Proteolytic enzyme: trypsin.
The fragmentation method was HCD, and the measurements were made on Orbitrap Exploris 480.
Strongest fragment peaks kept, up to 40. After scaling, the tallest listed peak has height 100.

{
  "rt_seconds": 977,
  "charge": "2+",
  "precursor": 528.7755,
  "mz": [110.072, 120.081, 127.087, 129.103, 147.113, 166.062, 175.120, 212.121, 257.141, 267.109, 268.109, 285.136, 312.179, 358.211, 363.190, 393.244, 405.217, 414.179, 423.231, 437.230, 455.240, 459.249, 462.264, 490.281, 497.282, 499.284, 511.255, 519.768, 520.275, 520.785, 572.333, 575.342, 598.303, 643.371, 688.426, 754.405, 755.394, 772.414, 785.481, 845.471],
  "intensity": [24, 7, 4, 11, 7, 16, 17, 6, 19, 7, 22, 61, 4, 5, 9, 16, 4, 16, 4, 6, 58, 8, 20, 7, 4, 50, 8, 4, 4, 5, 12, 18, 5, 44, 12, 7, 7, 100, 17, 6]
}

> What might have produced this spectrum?
FHEALFHR
Estimated probability: 0.99

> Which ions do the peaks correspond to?
175.120: y1, 312.179: y2, 459.249: y3, 572.333: y4, 643.371: y5, 772.414: y6, 455.240: y7^2, 285.136: b2, 414.179: b3, 598.303: b5, 754.405: y6-H2O, 755.394: y6-NH3, 257.141: a2, 519.768: prec-H2O^2, 267.109: HE internal, 110.072: imm. H, 120.081: imm. F

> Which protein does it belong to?
Sigma-54-dependent Fis family transcriptional regulator (C3Y92_00605, A0A4P6HFU7, Solidesulfovibrio carbinolicus), residues 297 to 304.

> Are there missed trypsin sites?
The peptide contains none.

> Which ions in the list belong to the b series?
b2, b3 and b5.